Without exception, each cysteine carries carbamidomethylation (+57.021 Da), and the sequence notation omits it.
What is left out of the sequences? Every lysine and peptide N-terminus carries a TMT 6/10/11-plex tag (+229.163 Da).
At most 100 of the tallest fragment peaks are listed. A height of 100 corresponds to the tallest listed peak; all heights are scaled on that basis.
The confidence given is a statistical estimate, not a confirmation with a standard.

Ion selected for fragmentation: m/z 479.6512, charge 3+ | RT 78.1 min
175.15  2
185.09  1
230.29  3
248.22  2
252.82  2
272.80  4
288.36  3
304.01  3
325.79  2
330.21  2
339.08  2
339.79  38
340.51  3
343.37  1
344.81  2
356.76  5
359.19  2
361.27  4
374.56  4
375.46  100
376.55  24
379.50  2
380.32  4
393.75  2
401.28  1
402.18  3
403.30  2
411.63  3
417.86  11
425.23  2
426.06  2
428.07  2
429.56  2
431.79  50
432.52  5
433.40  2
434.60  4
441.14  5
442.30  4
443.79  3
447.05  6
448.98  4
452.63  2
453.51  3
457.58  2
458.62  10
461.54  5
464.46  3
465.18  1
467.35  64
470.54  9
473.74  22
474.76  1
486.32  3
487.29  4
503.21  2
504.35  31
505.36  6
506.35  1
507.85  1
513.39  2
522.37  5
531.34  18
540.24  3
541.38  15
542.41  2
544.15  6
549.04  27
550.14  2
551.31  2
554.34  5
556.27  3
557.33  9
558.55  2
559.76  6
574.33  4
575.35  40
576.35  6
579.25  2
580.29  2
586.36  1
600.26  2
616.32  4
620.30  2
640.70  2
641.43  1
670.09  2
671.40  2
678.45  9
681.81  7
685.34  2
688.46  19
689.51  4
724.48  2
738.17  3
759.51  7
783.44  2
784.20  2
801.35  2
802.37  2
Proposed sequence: VIVHALAQK (99%)
Formula: C61[13C]8H119N15[15N]2O15
Calculated monoisotopic mass: 1435.9281 Da
Explained intensity: 62%
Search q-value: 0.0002
Taxon: Paratrimastix pyriformis
Measured neutral mass: 1435.932 Da
Annotated peaks:
339.79  b4^2
375.46  b5^2
380.32  y5^2
431.79  b6^2
467.35  b7^2
473.74  p-H2O^3
486.32  y2-H2O
487.29  y2-NH3
504.35  y2
505.36  y2 13C
513.39  a3
531.34  b8^2
541.38  b3
542.41  b3 13C
557.33  y3-H2O
575.35  y3
576.35  y3 13C
678.45  b4
688.46  y4
689.51  y4 13C
759.51  y5

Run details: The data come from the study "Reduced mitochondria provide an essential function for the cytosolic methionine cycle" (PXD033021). The specimen is from Paratrimastix pyriformis. Sample conditions: material: cells; tmt channels: differential centrifugation subcellular fractions (LOPIT). Digestion enzyme: trypsin. Instrument = Orbitrap Fusion; fragmentation = CID. MS2 resolution: low (0.5 m/z tolerance).